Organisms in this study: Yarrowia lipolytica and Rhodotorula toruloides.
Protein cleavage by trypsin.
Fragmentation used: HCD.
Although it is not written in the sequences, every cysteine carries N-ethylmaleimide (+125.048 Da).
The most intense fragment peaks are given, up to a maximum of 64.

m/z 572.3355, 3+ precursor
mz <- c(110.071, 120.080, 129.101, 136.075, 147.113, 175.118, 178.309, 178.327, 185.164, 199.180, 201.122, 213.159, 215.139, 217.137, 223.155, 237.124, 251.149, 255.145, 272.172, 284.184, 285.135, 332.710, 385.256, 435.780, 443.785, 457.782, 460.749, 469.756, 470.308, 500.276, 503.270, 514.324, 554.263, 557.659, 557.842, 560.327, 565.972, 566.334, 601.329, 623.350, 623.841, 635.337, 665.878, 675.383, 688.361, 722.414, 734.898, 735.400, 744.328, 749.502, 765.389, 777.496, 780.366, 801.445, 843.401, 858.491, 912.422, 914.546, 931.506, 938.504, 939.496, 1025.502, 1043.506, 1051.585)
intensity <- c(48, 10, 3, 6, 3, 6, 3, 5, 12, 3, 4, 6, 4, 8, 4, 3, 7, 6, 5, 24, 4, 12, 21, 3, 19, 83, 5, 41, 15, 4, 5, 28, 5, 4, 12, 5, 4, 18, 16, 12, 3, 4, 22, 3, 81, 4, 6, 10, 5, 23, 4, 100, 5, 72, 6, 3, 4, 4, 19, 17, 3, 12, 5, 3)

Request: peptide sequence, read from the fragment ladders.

In neutral form, the 3+ precursor at m/z 572.3355 has a mass of 1713.985 Da.

The y series goes from the C-terminus, and its starting value is water plus a proton (19.018):
y1 175.118: +156.100 = R
y2 272.172: +97.054 = P
y3 385.256: +113.084 = L/I
y5 601.329: +216.073 = a mass that would fit D + T, or E + S
y6 688.361: +87.032 = S
y7 801.445: +113.084 = L/I
y8 938.504: +137.059 = H
y9 1051.585: +113.081 = L/I
Spacing between the final y ion and MH+: 663.41 = an unassigned stretch

b ions read from the N-terminal end; the starting point is a proton (1.007):
b(n) 470.308: +469.301 = an unassigned stretch
b(n) 777.496: +307.188 = an unassigned stretch

b 470.308 plus y 1051.585 differs from the neutral mass plus two protons by 194.11 = possibly P + P

These steps get as far as [469.301 Da][194.11 Da]LHLS[216.073 Da]LPR, leaving the gaps open. Leu and Ile weigh the same, so both are written L.

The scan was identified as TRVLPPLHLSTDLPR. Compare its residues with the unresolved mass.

Gap 469.301 -> TRVL (469.301)
Gap 194.11 -> PP (194.106)
Gap 216.073 -> TD (216.075)
The whole peptide comes to 1713.989 Da, against 1713.985 measured.

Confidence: near certain, 99%
Fragment annotation:
| m/z | ion |
|---|---|
| 110.071 | imm(H) |
| 175.118 | y1 |
| 185.164 | VL-28 internal |
| 201.122 | LS internal |
| 213.159 | VL internal |
| 223.155 | LH-28 internal |
| 251.149 | LH internal |
| 255.145 | y2-17 |
| 272.172 | y2 |
| 284.184 | b5^2+ |
| 332.710 | b6^2+ |
| 385.256 | y3 |
| 457.782 | b8^2+ |
| 460.749 | y8-18^2+ |
| 469.756 | y8^2+ |
| 470.308 | b4 |
| 514.324 | b9^2+ |
| 557.842 | b10^2+ |
| 566.334 | precursor-18^3+ |
| 601.329 | y5 |
| 623.350 | y11^2+ |
| 665.878 | b12^2+ |
| 688.361 | y6 |
| 722.414 | b13^2+ |
| 749.502 | a7 |
| 777.496 | b7 |
| 801.445 | y7 |
| 938.504 | y8 |
| 1051.585 | y9 |